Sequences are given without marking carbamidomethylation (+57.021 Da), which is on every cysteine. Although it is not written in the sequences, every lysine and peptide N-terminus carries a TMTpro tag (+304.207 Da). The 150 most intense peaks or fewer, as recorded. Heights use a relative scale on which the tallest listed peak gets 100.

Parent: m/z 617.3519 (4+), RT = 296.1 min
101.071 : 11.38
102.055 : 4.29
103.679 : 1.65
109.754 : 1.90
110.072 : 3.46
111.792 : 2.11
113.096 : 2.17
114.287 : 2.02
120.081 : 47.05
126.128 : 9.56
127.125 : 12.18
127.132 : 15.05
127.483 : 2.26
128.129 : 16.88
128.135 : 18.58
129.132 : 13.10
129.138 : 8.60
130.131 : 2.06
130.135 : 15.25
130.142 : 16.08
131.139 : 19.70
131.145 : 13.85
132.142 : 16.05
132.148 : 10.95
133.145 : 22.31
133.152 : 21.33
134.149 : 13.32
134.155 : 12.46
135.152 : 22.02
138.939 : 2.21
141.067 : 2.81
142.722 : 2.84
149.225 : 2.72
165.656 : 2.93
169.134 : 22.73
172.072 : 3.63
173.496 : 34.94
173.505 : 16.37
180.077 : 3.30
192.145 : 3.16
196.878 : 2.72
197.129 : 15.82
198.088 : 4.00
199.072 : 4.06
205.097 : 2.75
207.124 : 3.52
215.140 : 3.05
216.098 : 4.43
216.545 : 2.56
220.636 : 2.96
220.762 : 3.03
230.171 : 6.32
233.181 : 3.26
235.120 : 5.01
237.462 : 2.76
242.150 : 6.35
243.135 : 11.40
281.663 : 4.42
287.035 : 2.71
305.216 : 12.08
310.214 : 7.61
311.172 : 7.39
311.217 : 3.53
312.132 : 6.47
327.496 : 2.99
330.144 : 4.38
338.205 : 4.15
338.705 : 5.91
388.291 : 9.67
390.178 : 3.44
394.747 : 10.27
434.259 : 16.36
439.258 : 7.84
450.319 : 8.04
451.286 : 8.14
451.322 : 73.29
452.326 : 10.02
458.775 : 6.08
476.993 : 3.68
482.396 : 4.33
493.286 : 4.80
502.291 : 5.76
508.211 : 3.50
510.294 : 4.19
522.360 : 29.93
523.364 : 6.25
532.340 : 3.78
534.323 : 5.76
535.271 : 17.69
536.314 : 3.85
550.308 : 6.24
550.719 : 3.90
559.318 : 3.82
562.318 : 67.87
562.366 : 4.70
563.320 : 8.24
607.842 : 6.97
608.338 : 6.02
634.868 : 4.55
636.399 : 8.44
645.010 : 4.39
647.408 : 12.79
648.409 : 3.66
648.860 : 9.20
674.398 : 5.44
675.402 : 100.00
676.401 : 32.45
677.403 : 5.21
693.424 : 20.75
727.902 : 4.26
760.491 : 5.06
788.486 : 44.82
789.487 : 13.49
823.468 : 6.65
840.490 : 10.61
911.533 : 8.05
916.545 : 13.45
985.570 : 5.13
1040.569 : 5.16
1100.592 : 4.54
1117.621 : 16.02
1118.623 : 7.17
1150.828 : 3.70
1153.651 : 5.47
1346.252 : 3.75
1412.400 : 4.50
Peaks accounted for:
101.07  imm(Q)
102.06  imm(E)
120.08  imm(F)
126.13  tag reporter
127.13  tag reporter
127.13  tag reporter
128.13  tag reporter
128.14  tag reporter
129.13  tag reporter
129.14  tag reporter
130.13  tag reporter
130.14  tag reporter
130.14  tag reporter
131.14  tag reporter
131.15  tag reporter
132.14  tag reporter
132.15  tag reporter
133.15  tag reporter
133.15  tag reporter
134.15  tag reporter
134.16  tag reporter
135.15  tag reporter
169.13  internal PV-CO
172.07  internal GN
197.13  internal PV
198.09  internal QS-H2O
205.10  internal FG
215.14  internal LE-CO
216.10  internal QS
242.15  internal QL
243.14  internal LE
305.22  whole tag
310.21  internal PVL
311.17  internal NPV
311.22  internal PVL 13C
312.13  internal QSN-H2O
330.14  internal QSN
338.71  y4-NH3^2
390.18  internal AFGN
434.26  b1
439.26  internal PVLE
451.32  y1
452.33  y1 13C
510.29  internal PVLEA
522.36  y2
523.36  y2 13C
534.32  a2
562.32  b2
563.32  b2 13C
636.40  y3
647.41  a3
648.41  a3 13C
675.40  b3
676.40  b3 13C
677.40  b3 13C2
693.42  y4
760.49  a4
788.49  b4
789.49  b4 13C
823.47  y5-NH3
840.49  y5
911.53  y6
916.55  b5
985.57  b6-H2O
1040.57  y7
1100.59  b7-NH3
1117.62  b7
1118.62  b7 13C
1153.65  y8
Suggested sequence: EQLLQSNPVLEAFGNAK
P(correct): 99%
PTMs: only the fixed ones
Precursor error: +0.4 ppm
Matched intensity: 77%
Residues whose order the peaks leave open: S6-N7, P8-V9

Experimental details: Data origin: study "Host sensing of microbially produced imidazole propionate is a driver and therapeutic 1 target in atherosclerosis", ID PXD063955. Sample: Mus musculus. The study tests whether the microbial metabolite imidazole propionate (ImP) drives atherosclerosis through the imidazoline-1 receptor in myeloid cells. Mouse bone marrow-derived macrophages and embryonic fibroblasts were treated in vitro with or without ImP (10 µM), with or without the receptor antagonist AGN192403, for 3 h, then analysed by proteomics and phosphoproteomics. Proteins were digested with trypsin. The mass spectrometer used was Orbitrap Fusion, with HCD as the fragmentation method.